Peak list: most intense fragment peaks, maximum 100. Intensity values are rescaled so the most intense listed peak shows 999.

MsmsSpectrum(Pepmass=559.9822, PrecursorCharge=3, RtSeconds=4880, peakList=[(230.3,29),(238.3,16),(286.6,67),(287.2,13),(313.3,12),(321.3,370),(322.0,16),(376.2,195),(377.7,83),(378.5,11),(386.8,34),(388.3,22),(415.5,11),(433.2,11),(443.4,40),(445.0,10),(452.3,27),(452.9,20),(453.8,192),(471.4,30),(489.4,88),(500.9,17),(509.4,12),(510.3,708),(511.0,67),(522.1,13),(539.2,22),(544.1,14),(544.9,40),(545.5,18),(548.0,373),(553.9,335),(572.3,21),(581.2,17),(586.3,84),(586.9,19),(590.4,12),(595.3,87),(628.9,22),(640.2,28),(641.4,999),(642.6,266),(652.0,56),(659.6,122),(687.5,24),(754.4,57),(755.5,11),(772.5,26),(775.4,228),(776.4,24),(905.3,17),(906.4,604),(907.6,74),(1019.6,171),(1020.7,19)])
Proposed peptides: {"[TMT6plex]-MALDDMIST[Dehydrated]LK[TMT6plex]": "tentative, 60%", "[TMT6plex]-MALDDMIS[Dehydrated]TLK[TMT6plex]": "doubtful, 30%"}
Organism: Mus musculus
Ions assigned, assuming the first: 376.2 y1, 489.4 y2, 572.3 y3, 286.6 y3^2+, 772.5 y5, 386.8 y5^2+, 452.3 y6^2+, 775.4 b5, 388.3 b5^2+, 906.4 b6, 453.8 b6^2+, 1019.6 b7, 595.3 b9^2+, 652.0 b10^2+, 471.4 y2-18, 641.4 y4-18, 377.7 y5-18^2+, 443.4 y6-18^2+, 544.9 b8-18^2+, 586.3 b9-18^2+, 659.6 y10^2+ or y4, 776.4 b5 iso1, 907.6 b6 iso1, 1020.7 b7 iso1

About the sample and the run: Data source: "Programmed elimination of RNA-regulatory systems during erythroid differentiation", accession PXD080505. The study covers Homo sapiens and Mus musculus. Experimental condition: material: sorted blood reticulocytes; method: TMT multiplexed, SPS-MS3 with FAIMS; fraction: BPRP fraction 02. Peptides were generated by digestion with trypsin. The technique used to fragment the peptides was CID. Fragment m/z values are accurate only to about 0.5.